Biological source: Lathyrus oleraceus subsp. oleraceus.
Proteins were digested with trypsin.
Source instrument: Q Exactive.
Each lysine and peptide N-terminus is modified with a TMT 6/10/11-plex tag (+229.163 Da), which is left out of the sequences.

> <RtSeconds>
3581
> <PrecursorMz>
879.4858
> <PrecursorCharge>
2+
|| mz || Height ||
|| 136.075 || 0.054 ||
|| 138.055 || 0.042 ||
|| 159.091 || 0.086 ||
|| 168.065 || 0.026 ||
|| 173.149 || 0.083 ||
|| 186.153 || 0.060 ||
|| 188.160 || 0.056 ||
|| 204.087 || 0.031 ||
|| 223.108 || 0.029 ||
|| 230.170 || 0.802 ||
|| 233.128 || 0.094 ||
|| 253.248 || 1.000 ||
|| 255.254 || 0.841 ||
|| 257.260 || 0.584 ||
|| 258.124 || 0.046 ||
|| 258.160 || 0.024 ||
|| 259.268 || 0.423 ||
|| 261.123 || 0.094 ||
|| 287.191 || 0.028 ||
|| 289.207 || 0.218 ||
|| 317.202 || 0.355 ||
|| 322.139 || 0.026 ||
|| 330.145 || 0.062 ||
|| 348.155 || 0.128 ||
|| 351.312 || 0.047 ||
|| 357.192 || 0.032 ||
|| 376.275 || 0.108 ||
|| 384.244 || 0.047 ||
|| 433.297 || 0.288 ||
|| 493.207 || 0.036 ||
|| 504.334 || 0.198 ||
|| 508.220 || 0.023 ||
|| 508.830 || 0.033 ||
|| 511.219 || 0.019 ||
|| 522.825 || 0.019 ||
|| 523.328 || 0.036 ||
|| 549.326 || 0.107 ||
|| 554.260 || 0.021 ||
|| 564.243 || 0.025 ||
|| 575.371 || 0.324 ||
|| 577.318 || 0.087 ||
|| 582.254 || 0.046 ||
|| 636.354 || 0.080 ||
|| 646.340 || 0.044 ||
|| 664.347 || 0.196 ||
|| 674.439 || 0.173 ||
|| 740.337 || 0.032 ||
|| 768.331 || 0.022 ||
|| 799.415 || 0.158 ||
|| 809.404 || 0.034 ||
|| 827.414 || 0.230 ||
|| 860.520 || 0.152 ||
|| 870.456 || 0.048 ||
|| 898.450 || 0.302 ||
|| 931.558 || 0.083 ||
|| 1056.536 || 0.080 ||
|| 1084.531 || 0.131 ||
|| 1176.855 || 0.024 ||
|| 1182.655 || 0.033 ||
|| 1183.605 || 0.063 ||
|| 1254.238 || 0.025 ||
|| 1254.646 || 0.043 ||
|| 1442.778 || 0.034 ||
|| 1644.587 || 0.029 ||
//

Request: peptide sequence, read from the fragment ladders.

The neutral mass of the precursor (m/z 879.4858, 2+) is 1756.957 Da.

y fragments, read from the C-terminus, starting with one water and one proton (19.018):
y1 376.275: +357.257 = K(+229.16)
y2 433.297: +57.022 = G
y3 504.334: +71.037 = A
y4 575.371: +71.037 = A
y5 674.439: +99.068 = V
y6 860.520: +186.081 = W
y7 931.558: +71.038 = A
Step from the last y ion to MH+: 826.41 = a stretch that the mass alone does not identify

Beginning at a proton (1.007), read the b ions from the N-terminus:
b1 317.202: +316.195 = S with the terminal +229.16
b3 577.318: +260.116 = a gap that could be L/I + M(+15.99), or P + Y
b4 664.347: +87.029 = S
b5 827.414: +163.067 = Y
b6 898.450: +71.036 = A
b7 1084.531: +186.081 = W
b8 1183.605: +99.074 = V
b9 1254.646: +71.041 = A
Spacing between the final b ion and MH+ minus water: 485.31 = a gap that could be K(+229.16) + Q

Putting the steps together: S<260.116>SYAWVAAGK. This is not a full sequence.

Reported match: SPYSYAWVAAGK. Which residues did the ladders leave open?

Gap 260.116 -> PY (260.116)
Total: 1756.955 Da calculated, 1756.957 Da from the precursor.

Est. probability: 99%
Peak annotations: immonium Y at 136.08 | immonium W at 159.09 | tag ion at 230.17 | a1 at 289.21 | b1 at 317.20 | int SYA at 322.14 | int PYS-H2O at 330.15 | int PYS at 348.16 | int AWV at 357.19 | y1 at 376.28 | y2 at 433.30 | y3 at 504.33 | int SYAW at 508.22 | int PYSY at 511.22 | a3 at 549.33 | y4 at 575.37 | b3 at 577.32 | int PYSYA at 582.25 | a4 at 636.35 | b4-H2O at 646.34 | b4 at 664.35 | y5 at 674.44 | int PYSYAW at 768.33 | a5 at 799.42 | b5-H2O at 809.40 | b5 at 827.41 | y6 at 860.52 | a6 at 870.46 | b6 at 898.45 | y7 at 931.56 | a7 at 1056.54 | b7 at 1084.53 | b8 at 1183.61 | b9 at 1254.65